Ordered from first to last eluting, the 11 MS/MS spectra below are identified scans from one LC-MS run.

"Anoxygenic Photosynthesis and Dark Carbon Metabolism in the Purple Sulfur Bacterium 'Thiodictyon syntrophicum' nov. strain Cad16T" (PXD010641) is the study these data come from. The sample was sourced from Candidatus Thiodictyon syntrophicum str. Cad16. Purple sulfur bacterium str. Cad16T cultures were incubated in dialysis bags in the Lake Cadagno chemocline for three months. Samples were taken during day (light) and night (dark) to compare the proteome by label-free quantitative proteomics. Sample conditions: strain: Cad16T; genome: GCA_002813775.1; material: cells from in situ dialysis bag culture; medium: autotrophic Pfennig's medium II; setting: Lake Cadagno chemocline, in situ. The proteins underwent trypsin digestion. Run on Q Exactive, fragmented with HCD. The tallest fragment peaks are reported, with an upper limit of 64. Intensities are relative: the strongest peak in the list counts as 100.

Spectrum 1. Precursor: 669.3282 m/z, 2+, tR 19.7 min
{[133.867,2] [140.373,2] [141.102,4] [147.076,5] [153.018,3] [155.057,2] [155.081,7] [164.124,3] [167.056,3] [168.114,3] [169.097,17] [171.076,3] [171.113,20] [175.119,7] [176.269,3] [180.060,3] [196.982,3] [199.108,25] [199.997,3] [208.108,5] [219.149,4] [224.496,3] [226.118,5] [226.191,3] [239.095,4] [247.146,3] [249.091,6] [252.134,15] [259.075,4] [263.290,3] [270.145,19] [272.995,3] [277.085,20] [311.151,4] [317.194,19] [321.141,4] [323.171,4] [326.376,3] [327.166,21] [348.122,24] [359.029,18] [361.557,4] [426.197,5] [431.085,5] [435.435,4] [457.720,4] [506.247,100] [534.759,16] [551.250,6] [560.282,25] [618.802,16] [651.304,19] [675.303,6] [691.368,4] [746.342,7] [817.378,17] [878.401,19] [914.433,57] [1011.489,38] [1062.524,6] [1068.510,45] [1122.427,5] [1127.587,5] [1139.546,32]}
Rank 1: TPAGPPAADQDAAR
P(correct): 0.99
Mass error: +3.5 ppm; Cleavages seen: 11 of 13; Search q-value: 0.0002; Protein: Ribonuclease E (rne, A0A2K8UCW3); Measured neutral mass: 1336.642 Da; Order not fixed by the main ion series: Q10-D11
Identified fragments: PA-CO internal at 141.102, GP internal at 155.081, PA internal at 169.097, a2 at 171.113, y1 at 175.119, b2 at 199.108, PAG internal at 226.118, b3-H2O at 252.134, b3 at 270.145, y3 at 317.194, PAGP internal at 323.171, b4 at 327.166, y9(2+) at 457.720, y10(2+) at 506.247, y11(2+) at 534.759, y5 at 560.282, y13(2+) at 618.802, y6 at 675.303, y7 at 746.342, y8 at 817.378, y9 at 914.433, y10 at 1011.489, y11 at 1068.510, y12 at 1139.546
Likely interfering peptide: M(+15.99)EALNNVM(+15.99)QEK (2+, m/z 669.80): b2 at 277.085, b3 at 348.122, y4 at 551.250, y7 at 878.401, y9 at 1062.524

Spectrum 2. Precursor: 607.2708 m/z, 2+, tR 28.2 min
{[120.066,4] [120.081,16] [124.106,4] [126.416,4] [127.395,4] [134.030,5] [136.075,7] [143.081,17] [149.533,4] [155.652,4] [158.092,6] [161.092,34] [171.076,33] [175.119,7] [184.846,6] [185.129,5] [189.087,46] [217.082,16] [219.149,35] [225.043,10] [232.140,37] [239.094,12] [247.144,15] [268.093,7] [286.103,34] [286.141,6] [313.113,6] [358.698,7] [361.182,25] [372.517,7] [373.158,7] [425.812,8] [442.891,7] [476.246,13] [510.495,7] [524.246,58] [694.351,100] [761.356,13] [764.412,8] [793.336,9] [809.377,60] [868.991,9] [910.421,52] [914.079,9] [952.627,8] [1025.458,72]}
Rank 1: STDTDGLYEGR
P(correct): 0.99
Mass error: +1.0 ppm; Cleavages seen: 8 of 10; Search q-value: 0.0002; Protein: Catalase-peroxidase (katG, A0A2K8U2Z3); Measured neutral mass: 1212.527 Da; Order not fixed by the main ion series: S1-T2, G6-L7
Identified fragments: Imm-Y at 136.075, y1-NH3 at 158.092, a2 at 161.092, b2-H2O at 171.076, y1 at 175.119, b2 at 189.087, TD internal at 217.082, y2 at 232.140, b3-H2O at 286.103, DGL internal at 286.141, y3 at 361.182, y4 at 524.246, y6 at 694.351, y7 at 809.377, y8 at 910.421, y9 at 1025.458

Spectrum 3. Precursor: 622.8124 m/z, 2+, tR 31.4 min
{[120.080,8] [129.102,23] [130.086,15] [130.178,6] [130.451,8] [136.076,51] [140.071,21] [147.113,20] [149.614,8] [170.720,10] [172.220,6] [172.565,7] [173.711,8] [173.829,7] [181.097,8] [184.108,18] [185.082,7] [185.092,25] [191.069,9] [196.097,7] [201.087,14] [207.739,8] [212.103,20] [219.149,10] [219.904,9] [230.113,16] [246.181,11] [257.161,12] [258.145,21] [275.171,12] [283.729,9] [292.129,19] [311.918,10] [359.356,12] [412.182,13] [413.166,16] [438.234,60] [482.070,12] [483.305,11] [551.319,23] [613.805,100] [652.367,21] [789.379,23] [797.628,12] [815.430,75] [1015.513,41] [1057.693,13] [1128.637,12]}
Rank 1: QTAEYTIYQK
P(correct): 0.99
Mass error: +1.4 ppm; Cleavages seen: 7 of 9; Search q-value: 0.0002; Protein: Uncharacterized protein (THSYN_26420, A0A2K8UEZ9); Measured neutral mass: 1243.610 Da; Order not fixed by the main ion series: Q1-T2, A3-E4
Identified fragments: y1-H2O at 129.102, y1-NH3 at 130.086, Imm-Y at 136.076, y1 at 147.113, AE internal at 201.087, b2-H2O at 212.103, b2 at 230.113, y2-H2O at 257.161, y2-NH3 at 258.145, y2 at 275.171, YQ internal at 292.129, b4-H2O at 412.182, b4-NH3 at 413.166, y3 at 438.234, y4 at 551.319, prec-H2O(2+) at 613.805, y5 at 652.367, b7-H2O at 789.379, y6 at 815.430, y8 at 1015.513

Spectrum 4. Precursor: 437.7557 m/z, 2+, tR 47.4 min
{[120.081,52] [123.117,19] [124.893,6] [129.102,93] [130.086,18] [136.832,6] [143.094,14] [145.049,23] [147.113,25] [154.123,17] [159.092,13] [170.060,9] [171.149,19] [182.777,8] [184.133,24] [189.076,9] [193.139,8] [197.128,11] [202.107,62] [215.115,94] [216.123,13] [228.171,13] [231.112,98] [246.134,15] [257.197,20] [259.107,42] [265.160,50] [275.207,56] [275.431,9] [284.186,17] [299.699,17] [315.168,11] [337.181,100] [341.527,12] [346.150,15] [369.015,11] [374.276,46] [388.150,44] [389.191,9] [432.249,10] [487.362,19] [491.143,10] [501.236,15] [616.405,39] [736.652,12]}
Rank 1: (-17.03)-QFELVKK
P(correct): 0.99
Mass error: +1.0 ppm; Cleavages seen: 5 of 6; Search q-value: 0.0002; Protein: Pyruvate, phosphate dikinase (THSYN_04510, A0A2K8U4G1); Measured neutral mass: 873.497 Da; Order not fixed by the main ion series: Q1-F2
Identified fragments: Imm-F at 120.081, y1-H2O at 129.102, y1-NH3 at 130.086, y1 at 147.113, a2 at 231.112, y2-H2O at 257.197, b2 at 259.107, y2 at 275.207, y5-H2O(2+) at 299.699, y3 at 374.276, b3 at 388.150, y4 at 487.362, b4 at 501.236, y5 at 616.405

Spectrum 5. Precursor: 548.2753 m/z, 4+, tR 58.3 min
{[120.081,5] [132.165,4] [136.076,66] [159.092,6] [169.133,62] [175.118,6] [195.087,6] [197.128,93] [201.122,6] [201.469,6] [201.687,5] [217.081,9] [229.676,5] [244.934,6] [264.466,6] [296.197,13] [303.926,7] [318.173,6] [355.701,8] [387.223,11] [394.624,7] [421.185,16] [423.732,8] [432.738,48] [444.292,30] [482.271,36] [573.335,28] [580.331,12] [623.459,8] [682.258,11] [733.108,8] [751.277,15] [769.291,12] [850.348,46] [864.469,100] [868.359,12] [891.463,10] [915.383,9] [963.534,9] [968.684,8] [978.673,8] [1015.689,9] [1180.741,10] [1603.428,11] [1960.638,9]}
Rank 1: DEWHNSVYPVVPGHEIVGR
P(correct): 0.99
Mass error: +3.1 ppm; Cleavages seen: 10 of 18; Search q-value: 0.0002; Protein: Hydroxyacid dehydrogenase (THSYN_24220, A0A2K8UDT3); Measured neutral mass: 2189.072 Da; Order not fixed by the main ion series: D1-N5, P9-V10, P12-G13, I16-G18
Identified fragments: Imm-Y at 136.076, Imm-W at 159.092, PV-CO internal at 169.133, y1 at 175.118, GH internal at 195.087, PV internal at 197.128, a2 at 217.081, PVV internal at 296.197, y6(2+) at 355.701, y11(3+) at 387.223, PGHE internal at 421.185, y8-H2O(2+) at 423.732, y8(2+) at 432.738, y4 at 444.292, y9(2+) at 482.271, y5 at 573.335, y11(2+) at 580.331, b5 at 682.258, b6-H2O at 751.277, b6 at 769.291, b7-H2O at 850.348, y8 at 864.469, b7 at 868.359, y9 at 963.534

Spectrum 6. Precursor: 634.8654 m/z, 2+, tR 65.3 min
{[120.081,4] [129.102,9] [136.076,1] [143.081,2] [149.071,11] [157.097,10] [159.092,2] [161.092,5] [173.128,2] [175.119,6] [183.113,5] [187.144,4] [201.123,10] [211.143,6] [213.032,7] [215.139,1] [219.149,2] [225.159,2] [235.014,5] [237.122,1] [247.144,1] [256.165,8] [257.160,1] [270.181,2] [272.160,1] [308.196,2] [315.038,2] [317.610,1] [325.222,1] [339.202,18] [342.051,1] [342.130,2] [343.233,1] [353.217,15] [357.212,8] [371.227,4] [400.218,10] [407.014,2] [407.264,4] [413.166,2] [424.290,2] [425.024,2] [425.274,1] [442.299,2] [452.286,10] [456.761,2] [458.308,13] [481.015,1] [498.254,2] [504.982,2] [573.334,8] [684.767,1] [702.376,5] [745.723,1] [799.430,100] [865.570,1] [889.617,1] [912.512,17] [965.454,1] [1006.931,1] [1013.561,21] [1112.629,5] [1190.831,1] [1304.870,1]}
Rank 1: GVVTLPEDALVR
P(correct): 0.99
Mass error: +2.1 ppm; Cleavages seen: 8 of 11; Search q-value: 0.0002; Protein: CBS domain-containing protein (THSYN_20370, A0A2K8UC31); Measured neutral mass: 1267.716 Da; Order not fixed by the main ion series: G1-V2, A9-V11
Identified fragments: a2 at 129.102, b2 at 157.097, VT-CO internal at 173.128, y1 at 175.119, VT-H2O internal at 183.113, TL-CO internal at 187.144, VT internal at 201.123, LP internal at 211.143, TL internal at 215.139, b3 at 256.165, y2-NH3 at 257.160, b4-H2O at 339.202, PED internal at 342.130, b4 at 357.212, y7(2+) at 400.218, PEDA internal at 413.166, b5-H2O at 452.286, y8(2+) at 456.761, y4 at 458.308, y5 at 573.334, y6 at 702.376, y7 at 799.430, y8 at 912.512, y9 at 1013.561, y10 at 1112.629

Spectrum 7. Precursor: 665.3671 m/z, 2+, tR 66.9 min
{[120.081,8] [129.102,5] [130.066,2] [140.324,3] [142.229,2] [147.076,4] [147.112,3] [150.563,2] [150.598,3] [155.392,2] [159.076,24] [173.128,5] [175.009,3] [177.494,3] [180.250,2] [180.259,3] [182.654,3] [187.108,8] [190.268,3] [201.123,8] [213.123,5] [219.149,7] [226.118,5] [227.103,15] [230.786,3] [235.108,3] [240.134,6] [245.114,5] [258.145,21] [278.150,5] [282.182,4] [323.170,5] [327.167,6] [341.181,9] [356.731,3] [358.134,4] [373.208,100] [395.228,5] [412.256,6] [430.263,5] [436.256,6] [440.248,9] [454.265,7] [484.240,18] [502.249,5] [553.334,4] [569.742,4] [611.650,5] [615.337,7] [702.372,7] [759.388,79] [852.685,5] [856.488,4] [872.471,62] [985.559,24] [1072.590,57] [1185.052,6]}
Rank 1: TGVSLLGSLEPEK
P(correct): 0.99
Mass error: +0.7 ppm; Cleavages seen: 10 of 12; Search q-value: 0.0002; Protein: Citrate synthase (THSYN_00365, A0A2K8U208); Measured neutral mass: 1328.720 Da; Order not fixed by the main ion series: T1-G2, P11-E12
Identified fragments: y1-H2O at 129.102, y1 at 147.112, b2 at 159.076, SL-CO internal at 173.128, VS internal at 187.108, SL internal at 201.123, EP internal at 227.103, b3-H2O at 240.134, b3 at 258.145, b4-H2O at 327.167, y3 at 373.208, b5-H2O at 440.248, y4-H2O at 484.240, y4 at 502.249, b6-H2O at 553.334, y5 at 615.337, y6 at 702.372, y7 at 759.388, y8 at 872.471, y9 at 985.559, y10 at 1072.590

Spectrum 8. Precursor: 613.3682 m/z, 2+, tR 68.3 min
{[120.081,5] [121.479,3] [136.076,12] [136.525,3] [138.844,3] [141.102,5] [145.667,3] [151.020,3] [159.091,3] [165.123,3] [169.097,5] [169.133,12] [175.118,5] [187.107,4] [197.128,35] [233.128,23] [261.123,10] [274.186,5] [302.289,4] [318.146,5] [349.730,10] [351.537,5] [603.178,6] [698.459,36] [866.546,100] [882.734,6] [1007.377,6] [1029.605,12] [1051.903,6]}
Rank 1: VPYPAPVLTLR
P(correct): 0.90
Mass error: -1.0 ppm; Cleavages seen: 4 of 10; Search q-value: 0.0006; Protein: Outer membrane protein assembly factor BamB (bamB, A0A2K8U5F9); Measured neutral mass: 1224.722 Da; Order not fixed by the main ion series: V1-P2, P4-A5, P6-L10
Identified fragments: Imm-Y at 136.076, PA-CO internal at 141.102, PA internal at 169.097, a2 at 169.133, y1 at 175.118, b2 at 197.128, PY-CO internal at 233.128, PY internal at 261.123, y6(2+) at 349.730, y6 at 698.459, y8 at 866.546, y9 at 1029.605

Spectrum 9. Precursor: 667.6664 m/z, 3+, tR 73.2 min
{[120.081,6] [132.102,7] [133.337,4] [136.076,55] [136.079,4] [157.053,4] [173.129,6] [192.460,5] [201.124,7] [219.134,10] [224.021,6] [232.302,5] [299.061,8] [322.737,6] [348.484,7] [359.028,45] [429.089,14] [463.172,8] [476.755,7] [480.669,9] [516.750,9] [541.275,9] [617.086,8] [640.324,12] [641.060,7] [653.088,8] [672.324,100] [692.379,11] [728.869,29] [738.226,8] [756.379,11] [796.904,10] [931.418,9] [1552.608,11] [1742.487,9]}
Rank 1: LRM(+15.99)TTHPVEFDLYYSL
P(correct): 0.90
Mass error: +3.0 ppm; Cleavages seen: 7 of 15; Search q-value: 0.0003; Protein: Glutamine synthetase (THSYN_00045, A0A2K8U1V3); Measured neutral mass: 1999.977 Da; Order not fixed by the main ion series: L1-H6, P7-V8, F10-D11
Identified fragments: Imm-F at 120.081, y1 at 132.102, Imm-Y at 136.076, y2-H2O at 201.124, y2 at 219.134, b8(2+) at 476.755, b9(2+) at 541.275, b11(2+) at 672.324, b6-CH4SO at 692.379, b12(2+) at 728.869, b6 at 756.379

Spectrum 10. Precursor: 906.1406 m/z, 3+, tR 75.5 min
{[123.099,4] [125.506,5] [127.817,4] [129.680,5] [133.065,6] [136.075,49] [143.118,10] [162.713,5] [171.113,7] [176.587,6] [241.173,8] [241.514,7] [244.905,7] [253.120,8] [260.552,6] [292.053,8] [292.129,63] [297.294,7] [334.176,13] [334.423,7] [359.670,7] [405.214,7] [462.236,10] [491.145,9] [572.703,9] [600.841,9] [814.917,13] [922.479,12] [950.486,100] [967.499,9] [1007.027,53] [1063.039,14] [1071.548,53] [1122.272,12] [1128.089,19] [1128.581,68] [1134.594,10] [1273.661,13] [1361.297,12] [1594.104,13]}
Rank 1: AVYQIEIGVDITNANRDTVLANGNR
P(correct): 0.90
Mass error: +2.2 ppm; Cleavages seen: 6 of 24; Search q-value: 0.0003; Protein: Porin domain-containing protein (THSYN_28225, A0A2K8UHC5); Measured neutral mass: 2715.400 Da; Order not fixed by the main ion series: A1-V2, G8-R25
Identified fragments: Imm-Y at 136.075, a2 at 143.118, b2 at 171.113, YQ internal at 292.129, b3 at 334.176, YQI internal at 405.214, b4 at 462.236, y18(2+) at 950.486, y19(2+) at 1007.027, y20-NH3(2+) at 1063.039, y20(2+) at 1071.548, y21(2+) at 1128.089, y23(2+) at 1273.661

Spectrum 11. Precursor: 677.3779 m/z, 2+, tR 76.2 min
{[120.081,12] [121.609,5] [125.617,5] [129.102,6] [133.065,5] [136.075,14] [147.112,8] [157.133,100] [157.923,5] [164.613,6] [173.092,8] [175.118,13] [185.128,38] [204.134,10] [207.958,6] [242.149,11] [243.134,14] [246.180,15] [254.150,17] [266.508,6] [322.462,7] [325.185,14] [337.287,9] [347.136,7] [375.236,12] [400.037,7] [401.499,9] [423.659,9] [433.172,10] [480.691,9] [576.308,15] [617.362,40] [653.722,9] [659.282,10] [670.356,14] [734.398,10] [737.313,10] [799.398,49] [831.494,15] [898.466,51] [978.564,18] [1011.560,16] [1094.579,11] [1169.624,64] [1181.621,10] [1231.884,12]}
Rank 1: AIGTLVENYFVK
P(correct): 0.99
Mass error: +5.3 ppm; Cleavages seen: 8 of 11; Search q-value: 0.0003; Protein: Sulfate adenylyltransferase (sat, A0A2K8UAC5); Measured neutral mass: 1352.741 Da; Order not fixed by the main ion series: A1-I2, N8-F10
Identified fragments: Imm-F at 120.081, y1-H2O at 129.102, Imm-Y at 136.075, y1 at 147.112, a2 at 157.133, b2 at 185.128, b3 at 242.149, y2 at 246.180, b4-H2O at 325.185, y3-H2O at 375.236, y10-H2O(2+) at 576.308, y5 at 670.356, y6 at 799.398, y7 at 898.466, y8 at 1011.560, y9-H2O at 1094.579, y10 at 1169.624